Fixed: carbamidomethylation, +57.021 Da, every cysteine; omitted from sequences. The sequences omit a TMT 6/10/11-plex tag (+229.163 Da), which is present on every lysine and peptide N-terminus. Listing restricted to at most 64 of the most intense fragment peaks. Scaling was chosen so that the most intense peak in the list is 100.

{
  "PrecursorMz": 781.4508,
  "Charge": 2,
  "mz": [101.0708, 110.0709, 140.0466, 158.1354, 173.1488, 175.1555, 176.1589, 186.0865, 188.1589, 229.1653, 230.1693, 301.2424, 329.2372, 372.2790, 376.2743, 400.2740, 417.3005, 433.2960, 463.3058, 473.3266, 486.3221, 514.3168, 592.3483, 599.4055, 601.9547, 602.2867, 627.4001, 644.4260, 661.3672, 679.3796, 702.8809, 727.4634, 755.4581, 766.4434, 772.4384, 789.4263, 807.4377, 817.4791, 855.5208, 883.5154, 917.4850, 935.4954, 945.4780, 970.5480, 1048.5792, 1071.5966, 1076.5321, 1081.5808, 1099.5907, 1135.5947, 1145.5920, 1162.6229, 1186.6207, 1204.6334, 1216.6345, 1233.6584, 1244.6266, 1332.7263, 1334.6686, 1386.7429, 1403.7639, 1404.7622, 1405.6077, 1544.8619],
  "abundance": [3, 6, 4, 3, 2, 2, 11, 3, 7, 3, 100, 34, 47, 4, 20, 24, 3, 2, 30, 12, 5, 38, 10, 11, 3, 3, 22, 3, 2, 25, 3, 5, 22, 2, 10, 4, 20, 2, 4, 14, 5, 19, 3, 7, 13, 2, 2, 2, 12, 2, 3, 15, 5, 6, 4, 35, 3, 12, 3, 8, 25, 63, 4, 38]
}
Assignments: y1 (376.2743), y2 (463.3058), y3 (592.3483), y4 (679.3796), y5 (807.4377), y6 (935.4954), y7 (1048.5792), y8 (1162.6229), y9 (1233.6584), b1 (329.2372), b2 (400.2740), b3 (514.3168), b4 (627.4001), b5 (755.4581), b6 (883.5154), b7 (970.5480), b8 (1099.5907), b9 (1186.6207), y4-H2O (661.3672), y5-H2O (789.4263), y6-H2O (917.4850), y8-NH3 (1145.5920), y9-NH3 (1216.6345), b8-H2O (1081.5808), a1 (301.2424), a2 (372.2790), a3 (486.3221), a4 (599.4055), a5 (727.4634), a6 (855.5208), a8 (1071.5966), precursor-H2O(2+) (772.4384), int AN (186.0865), imm Q (101.0708), cleaved tag (230.1693)
Sequence: VANLQQSESK (confidence 0.99)
Mods: only the fixed ones | Chemical formula: C61[13C]8H118N16[15N]2O22 | Bonds covered: 9 of 9 | Residues whose order the peaks leave open: none

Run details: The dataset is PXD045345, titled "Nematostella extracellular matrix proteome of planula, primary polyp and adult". Sample source (organism): Nematostella vectensis. Protease used: trypsin. Source instrument: Q Exactive.